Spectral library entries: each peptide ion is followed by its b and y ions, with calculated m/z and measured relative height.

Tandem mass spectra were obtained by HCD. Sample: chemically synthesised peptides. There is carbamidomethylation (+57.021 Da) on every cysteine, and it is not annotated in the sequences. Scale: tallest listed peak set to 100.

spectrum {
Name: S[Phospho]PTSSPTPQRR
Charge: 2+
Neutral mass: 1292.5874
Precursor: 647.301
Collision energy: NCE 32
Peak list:
175.119   5 "y1"
377.720   3 "y6^2+"
421.236   5 "y7^2+"
464.752   7 "y8^2+"
515.275   24 "y9^2+"
556.331   2 "y4"
563.802   100 "y10^2+"
754.432   3 "y6"
928.496   1 "y8"
}

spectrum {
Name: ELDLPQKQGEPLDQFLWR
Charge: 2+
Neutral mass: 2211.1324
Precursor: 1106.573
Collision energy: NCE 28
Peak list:
175.119   13 "y1"
358.161   19 "b3"
361.198   8 "y2"
471.245   6 "b4"
474.282   5 "y3"
568.298   2 "b5"
621.351   4 "y4"
749.409   38 "y5"
758.899   12 "y12^2+"
822.928   3 "y13^2+"
824.451   4 "b7"
864.436   7 "y6"
871.455   100 "y14^2+"
927.997   56 "y15^2+"
952.510   12 "b8"
977.520   3 "y7"
985.510   7 "y16^2+"
1009.531   3 "b9"
1042.052   3 "y17^2+"
1074.573   60 "y8"
1138.574   16 "b10"
1203.616   6 "y9"
1260.637   43 "y10"
1388.696   31 "y11"
1463.738   11 "b13"
1516.791   14 "y12"
1741.902   20 "y14"
}

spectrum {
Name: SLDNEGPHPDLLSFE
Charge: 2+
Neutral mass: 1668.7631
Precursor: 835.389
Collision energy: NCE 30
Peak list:
148.060   32 "y1"
201.123   23 "b2"
295.129   100 "y2"
316.150   11 "b3"
382.161   23 "y3"
430.193   4 "b4"
495.245   5 "y4"
531.728   2 "b10^2+"
559.236   12 "b5"
588.270   7 "b11^2+"
616.257   2 "b6"
644.812   4 "b12^2+"
688.328   9 "b13^2+"
735.331   2 "y13^2+"
761.862   3 "b14^2+"
820.409   9 "y7"
850.369   21 "b8"
947.422   2 "b9"
957.468   4 "y8"
1054.520   5 "y9"
1062.449   10 "b10"
1111.542   25 "y10"
1175.533   30 "b11"
1240.584   5 "y11"
1288.617   60 "b12"
1354.627   9 "y12"
1375.649   40 "b13"
1469.654   16 "y13"
1522.717   4 "b14"
}

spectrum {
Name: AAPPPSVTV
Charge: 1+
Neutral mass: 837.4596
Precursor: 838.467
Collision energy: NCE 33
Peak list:
219.134   1 "y2"
240.134   2 "b3"
337.187   2 "b4"
502.287   9 "y5"
599.340   66 "y6"
620.340   2 "b7"
696.393   100 "y7"
}

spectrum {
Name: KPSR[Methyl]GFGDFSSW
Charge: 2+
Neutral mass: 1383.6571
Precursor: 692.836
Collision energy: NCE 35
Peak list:
205.097   100 "y1"
226.155   8 "b2"
292.129   75 "y2"
379.161   4 "y3"
430.225   37 "b8^2+"
483.304   4 "b4"
503.759   25 "b9^2+"
526.230   1 "y4"
540.325   2 "b5"
547.275   34 "b10^2+"
590.791   19 "b11^2+"
628.788   2 "y11^2+"
687.394   4 "b6"
744.415   5 "b7"
859.442   81 "b8"
1006.510   25 "b9"
1093.542   16 "b10"
1159.517   10 "y10"
1180.575   14 "b11"
1256.569   43 "y11"
}

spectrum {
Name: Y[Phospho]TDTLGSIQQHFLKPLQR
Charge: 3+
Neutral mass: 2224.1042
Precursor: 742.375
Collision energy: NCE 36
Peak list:
175.119   65 "y1"
345.085   27 "b2"
513.314   71 "y4"
519.814   16 "y8^2+"
561.159   19 "b4"
641.409   34 "y5"
647.873   8 "y10^2+"
704.415   17 "y11^2+"
747.931   18 "y12^2+"
754.493   34 "y6"
776.441   100 "y13^2+"
832.983   28 "y14^2+"
883.507   21 "y15^2+"
901.562   45 "y7"
941.021   8 "y16^2+"
1038.621   32 "y8"
1166.679   18 "y9"
1294.738   7 "y10"
}